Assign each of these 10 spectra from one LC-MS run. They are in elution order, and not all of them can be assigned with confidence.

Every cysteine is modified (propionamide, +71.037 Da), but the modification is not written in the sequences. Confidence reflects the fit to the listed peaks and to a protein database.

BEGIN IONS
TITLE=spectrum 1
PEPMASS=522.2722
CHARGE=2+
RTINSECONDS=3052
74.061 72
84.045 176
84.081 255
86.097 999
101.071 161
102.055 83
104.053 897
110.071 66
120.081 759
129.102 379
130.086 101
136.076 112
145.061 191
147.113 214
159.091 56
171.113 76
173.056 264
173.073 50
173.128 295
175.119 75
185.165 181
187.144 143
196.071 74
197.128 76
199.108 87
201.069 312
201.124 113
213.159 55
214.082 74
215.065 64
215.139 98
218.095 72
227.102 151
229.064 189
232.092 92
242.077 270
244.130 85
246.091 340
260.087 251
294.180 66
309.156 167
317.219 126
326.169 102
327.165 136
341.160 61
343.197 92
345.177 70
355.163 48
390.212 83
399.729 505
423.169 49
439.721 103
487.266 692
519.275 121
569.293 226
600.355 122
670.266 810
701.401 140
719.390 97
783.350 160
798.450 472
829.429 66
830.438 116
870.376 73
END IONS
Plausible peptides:
1. MNPTLPGWK, very high, 99%
Mods: none
Explained intensity: 44%
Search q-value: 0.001
Ions assigned:
147.113  y1
390.212  y3
487.266  y4
600.355  y5
701.401  y6
798.450  y7
399.729  y7²⁺
246.091  b2
129.102  y1-H2O
130.086  y1-NH3
229.064  b2-NH3
218.095  a2
341.160  PGW internal
74.061  T immonium
84.081  K-NH3 immonium
86.097  L/I immonium
104.053  M immonium
159.091  W immonium

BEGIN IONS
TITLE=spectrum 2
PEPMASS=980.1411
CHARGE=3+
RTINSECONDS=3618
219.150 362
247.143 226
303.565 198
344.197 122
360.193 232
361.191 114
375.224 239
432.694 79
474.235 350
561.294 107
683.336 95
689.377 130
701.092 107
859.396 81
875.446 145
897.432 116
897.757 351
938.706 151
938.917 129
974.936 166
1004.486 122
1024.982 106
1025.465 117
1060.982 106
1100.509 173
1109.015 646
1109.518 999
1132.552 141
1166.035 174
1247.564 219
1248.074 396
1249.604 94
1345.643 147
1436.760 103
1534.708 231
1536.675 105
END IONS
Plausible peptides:
1. VFPVYNPATGEQVCEVQEADKADIDK isolated at M+2, very high, 98%
Mods: only the fixed ones
Explained intensity: 71%
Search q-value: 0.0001
Ions assigned:
375.224  y3
561.294  y5
689.377  y6
875.446  y8
1004.486  y9
1132.552  y10
1534.708  y13
1024.982  y18²⁺
1109.015  y20²⁺
1166.035  y21²⁺
1247.564  y22²⁺
1345.643  y24²⁺
247.143  b2
344.197  b3
1100.509  y20-NH3²⁺
219.150  a2
360.193  PVY internal
474.235  PVYN internal
1109.518  y20²⁺ isotope
1248.074  y22²⁺ isotope

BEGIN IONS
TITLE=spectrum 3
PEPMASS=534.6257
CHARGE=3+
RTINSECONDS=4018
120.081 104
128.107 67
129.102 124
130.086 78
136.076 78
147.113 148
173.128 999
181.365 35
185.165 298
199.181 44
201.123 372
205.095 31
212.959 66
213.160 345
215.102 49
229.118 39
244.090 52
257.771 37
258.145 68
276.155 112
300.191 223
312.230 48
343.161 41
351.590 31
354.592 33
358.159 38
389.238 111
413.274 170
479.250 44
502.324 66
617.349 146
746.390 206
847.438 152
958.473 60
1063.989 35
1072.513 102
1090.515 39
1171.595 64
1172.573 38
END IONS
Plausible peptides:
1. TVVLVDQTEDILEK, very high, 99%
Mods: none
Explained intensity: 87%
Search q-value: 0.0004
Ions assigned:
147.113  y1
276.155  y2
389.238  y3
502.324  y4
617.349  y5
746.390  y6
847.438  y7
1090.515  y9
201.123  b2
300.191  b3
413.274  b4
129.102  y1-H2O
130.086  y1-NH3
258.145  y2-H2O
958.473  y8-NH3
479.250  y8-H2O²⁺
1072.513  y9-H2O
1172.573  y10-NH3
173.128  a2
185.165  VL-CO internal
213.160  VL internal
215.102  VD internal
229.118  DI internal
244.090  DQ internal
312.230  VVL internal
343.161  VDQ internal
358.159  EDI internal

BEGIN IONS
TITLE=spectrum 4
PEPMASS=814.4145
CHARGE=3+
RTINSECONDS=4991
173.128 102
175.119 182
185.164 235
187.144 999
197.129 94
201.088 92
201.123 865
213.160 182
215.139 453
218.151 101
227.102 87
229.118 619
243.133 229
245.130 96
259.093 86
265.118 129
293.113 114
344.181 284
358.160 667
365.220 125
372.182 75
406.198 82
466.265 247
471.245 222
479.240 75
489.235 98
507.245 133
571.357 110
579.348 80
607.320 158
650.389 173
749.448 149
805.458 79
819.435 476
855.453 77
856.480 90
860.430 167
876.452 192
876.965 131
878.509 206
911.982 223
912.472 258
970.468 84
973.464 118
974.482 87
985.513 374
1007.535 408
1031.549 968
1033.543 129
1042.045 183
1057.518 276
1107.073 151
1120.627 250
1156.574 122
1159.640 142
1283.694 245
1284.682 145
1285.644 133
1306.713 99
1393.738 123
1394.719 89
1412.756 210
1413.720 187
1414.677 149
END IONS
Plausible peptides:
1. DLELFANPFSFKPEYAPISVR isolated at M+1, moderate, 80%
2. DLELFAN[+0.9840]PFSFKPEYAPISVR, very low, 5%
The extra dalton could be deamidation or an isotope peak.
Ions assigned for the first candidate:
175.119  y1
571.357  y5
805.458  y7
1031.549  y9
1159.640  y10
1306.713  y11
1393.738  y12
819.435  y14²⁺
876.452  y15²⁺
911.982  y16²⁺
985.513  y17²⁺
1042.045  y18²⁺
229.118  b2
358.160  b3
471.245  b4
1033.543  y18-NH3²⁺
201.123  a2
215.139  LE-CO internal
227.102  PE internal
243.133  LE internal
245.130  PF internal
265.118  EY-CO internal
293.113  EY internal
607.320  PFSFK internal

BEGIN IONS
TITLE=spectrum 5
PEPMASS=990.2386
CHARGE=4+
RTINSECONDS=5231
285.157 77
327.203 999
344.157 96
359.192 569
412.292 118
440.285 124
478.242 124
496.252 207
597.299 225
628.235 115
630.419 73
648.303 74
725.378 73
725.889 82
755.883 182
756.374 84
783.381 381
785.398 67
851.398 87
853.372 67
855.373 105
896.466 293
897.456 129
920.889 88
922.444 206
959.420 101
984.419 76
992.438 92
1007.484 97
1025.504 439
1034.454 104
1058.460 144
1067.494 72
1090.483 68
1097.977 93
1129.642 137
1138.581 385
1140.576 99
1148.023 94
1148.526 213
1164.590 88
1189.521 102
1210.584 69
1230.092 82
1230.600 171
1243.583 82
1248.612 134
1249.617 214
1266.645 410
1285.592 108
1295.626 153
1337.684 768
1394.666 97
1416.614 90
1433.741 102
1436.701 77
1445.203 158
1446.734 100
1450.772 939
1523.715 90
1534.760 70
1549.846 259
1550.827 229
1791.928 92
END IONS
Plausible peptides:
1. LVNLGCAMGHPSFVMSNSFTNQVLAQIELWTHPDK isolated at M+2, high, 90%
Mods: only the fixed ones
Explained intensity: 69%
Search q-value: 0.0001
Ions assigned:
359.192  y3
496.252  y4
597.299  y5
783.381  y6
896.466  y7
1025.504  y8
1138.581  y9
1266.645  y10
1337.684  y11
1450.772  y12
725.889  y12²⁺
1549.846  y13
1791.928  y15
1164.590  y20²⁺
1230.092  y21²⁺
1445.203  y25²⁺
1210.584  y32³⁺
1248.612  y33³⁺
327.203  b3
440.285  b4
1067.494  b10
478.242  y4-H2O
1007.484  y8-H2O
1249.617  y10-NH3
1433.741  y12-NH3
1436.701  y25-NH3²⁺
725.378  b7-NH3
412.292  a4
285.157  NLG internal
344.157  TNQ internal
1230.600  y21²⁺ isotope

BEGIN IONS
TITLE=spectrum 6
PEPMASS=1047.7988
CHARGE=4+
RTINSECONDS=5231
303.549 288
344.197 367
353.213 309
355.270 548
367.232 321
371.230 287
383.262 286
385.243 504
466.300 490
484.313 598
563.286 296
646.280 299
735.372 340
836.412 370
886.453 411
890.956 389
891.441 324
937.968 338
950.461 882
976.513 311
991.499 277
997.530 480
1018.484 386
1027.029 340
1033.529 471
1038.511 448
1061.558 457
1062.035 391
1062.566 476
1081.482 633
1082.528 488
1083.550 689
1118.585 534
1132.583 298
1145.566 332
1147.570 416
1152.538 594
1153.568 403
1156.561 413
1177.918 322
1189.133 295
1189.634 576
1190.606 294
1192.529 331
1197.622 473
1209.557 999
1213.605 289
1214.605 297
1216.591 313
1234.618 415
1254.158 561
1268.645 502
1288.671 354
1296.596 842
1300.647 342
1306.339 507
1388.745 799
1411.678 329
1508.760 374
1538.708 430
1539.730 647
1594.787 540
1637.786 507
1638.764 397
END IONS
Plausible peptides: none found

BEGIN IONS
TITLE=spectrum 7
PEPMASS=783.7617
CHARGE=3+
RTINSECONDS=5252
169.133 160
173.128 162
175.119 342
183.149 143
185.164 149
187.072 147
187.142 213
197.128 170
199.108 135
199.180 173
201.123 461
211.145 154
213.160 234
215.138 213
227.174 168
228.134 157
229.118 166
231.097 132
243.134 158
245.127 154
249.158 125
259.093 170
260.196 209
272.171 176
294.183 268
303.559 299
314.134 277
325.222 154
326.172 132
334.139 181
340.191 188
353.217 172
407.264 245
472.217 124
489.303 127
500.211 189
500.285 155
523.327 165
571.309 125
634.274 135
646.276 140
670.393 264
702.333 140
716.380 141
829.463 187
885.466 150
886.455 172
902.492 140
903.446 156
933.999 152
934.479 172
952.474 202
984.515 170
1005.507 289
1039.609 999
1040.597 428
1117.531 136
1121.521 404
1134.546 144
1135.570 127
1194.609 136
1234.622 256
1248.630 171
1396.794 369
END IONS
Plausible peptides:
1. EPLLPTDWPFLPLIQLYHR isolated at M+1, low, 50%
Ions assigned:
175.119  y1
716.380  y5
829.463  y6
1039.609  y8
1396.794  y11
340.191  b3
952.474  b8
571.309  y4-NH3
934.479  b8-H2O
199.108  a2
314.134  PTD internal
500.211  PTDW internal

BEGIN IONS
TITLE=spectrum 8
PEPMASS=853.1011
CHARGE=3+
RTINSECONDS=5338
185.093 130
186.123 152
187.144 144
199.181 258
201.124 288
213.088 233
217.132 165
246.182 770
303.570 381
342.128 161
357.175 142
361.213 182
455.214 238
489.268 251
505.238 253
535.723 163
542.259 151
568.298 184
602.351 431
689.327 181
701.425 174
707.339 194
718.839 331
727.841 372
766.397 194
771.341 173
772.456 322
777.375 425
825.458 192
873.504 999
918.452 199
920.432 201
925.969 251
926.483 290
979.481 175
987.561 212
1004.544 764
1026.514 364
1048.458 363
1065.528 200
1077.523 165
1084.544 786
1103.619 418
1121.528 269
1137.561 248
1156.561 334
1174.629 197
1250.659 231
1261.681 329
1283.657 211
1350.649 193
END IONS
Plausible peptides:
1. GGFKDTTPDELLSAVMTAVLQDVK with a sodium ion in place of a proton (+21.982 Da); the site is not settled, high, 90%
Ions assigned:
246.182  y2
361.213  y3
489.268  y4
602.351  y5
701.425  y6
772.456  y7
873.504  y8
1004.544  y9
1103.619  y10
1261.681  y12
925.969  y17²⁺
1084.544  y20²⁺
505.238  b5
707.339  b7
535.723  b10²⁺
727.841  b14²⁺
777.375  b15²⁺
1156.561  b22²⁺
689.327  b7-H2O
718.839  b14-H2O²⁺
920.432  b18-NH3²⁺
1026.514  b20-NH3²⁺
201.124  LS internal
357.175  LQD internal

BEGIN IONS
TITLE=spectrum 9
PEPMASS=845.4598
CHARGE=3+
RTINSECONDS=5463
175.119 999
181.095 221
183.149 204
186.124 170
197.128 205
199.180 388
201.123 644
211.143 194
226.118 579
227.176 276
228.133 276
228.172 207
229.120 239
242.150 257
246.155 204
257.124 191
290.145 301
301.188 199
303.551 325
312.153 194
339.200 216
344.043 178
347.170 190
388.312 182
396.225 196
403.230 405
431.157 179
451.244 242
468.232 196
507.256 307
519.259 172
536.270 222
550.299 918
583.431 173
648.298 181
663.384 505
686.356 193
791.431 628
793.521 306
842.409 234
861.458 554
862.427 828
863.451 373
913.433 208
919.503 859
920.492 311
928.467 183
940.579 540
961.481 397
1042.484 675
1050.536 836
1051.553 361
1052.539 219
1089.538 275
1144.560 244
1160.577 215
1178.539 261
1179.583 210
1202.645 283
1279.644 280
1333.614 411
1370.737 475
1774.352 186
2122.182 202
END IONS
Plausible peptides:
1. LLDKPLLFWEDLMQQLFLDR isolated at M+1, very high, 99%
Mods: none
Explained intensity: 47%
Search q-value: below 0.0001
Ions assigned:
175.119  y1
290.145  y2
403.230  y3
550.299  y4
663.384  y5
791.431  y6
396.225  y6²⁺
919.503  y7
1050.536  y8
227.176  b2
793.521  b7
940.579  b8
1370.737  b11
451.244  y7-H2O²⁺
863.451  b14-NH3²⁺
199.180  a2
183.149  PL-CO internal
201.123  LD-CO internal
211.143  PL internal
229.120  LD internal
242.150  QL internal
257.124  QQ internal
431.157  WED internal

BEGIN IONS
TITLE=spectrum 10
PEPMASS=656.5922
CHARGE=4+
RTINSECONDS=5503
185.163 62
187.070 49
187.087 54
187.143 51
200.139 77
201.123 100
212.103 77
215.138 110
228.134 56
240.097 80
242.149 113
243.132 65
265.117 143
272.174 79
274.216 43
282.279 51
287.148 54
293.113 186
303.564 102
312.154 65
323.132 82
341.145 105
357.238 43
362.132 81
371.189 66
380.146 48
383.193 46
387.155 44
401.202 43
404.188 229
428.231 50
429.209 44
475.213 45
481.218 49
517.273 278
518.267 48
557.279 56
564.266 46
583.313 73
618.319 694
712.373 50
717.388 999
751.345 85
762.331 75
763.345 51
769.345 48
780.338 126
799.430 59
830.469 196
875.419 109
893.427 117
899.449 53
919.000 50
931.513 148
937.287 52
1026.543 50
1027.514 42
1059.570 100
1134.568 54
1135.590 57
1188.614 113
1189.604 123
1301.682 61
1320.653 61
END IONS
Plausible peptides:
1. YESLASELLQWIEQTIVTLNDR isolated at M+2, very high, 98%
Mods: none
Explained intensity: 72%
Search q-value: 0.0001
Ions assigned:
404.188  y3
517.273  y4
618.319  y5
717.388  y6
830.469  y7
931.513  y8
1059.570  y9
1188.614  y10
1301.682  y11
293.113  b2
380.146  b3
564.266  b5
780.338  b7
893.427  b8
1134.568  b10
1320.653  b11
387.155  y3-NH3
799.430  y13-H2O²⁺
362.132  b3-H2O
475.213  b4-H2O
762.331  b7-H2O
875.419  b8-H2O
265.117  a2
187.143  TI-CO internal
200.139  LN-CO internal
201.123  SL internal
215.138  TI internal
228.134  LN internal
242.149  LQ internal
243.132  EL internal
371.189  IEQ internal
401.202  ESLA internal
428.231  LQW internal
429.209  WIE internal

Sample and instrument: The sample was obtained from Bos taurus. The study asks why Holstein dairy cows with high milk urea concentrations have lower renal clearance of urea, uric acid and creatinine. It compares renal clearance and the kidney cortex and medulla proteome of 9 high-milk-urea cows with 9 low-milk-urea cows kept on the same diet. Experimental condition: strain: German Holstein; material: kidney cortex and medulla; medium: total mixed ration, 15% crude protein. The proteins were cleaved with trypsin. The peptides were measured on Q Exactive HF.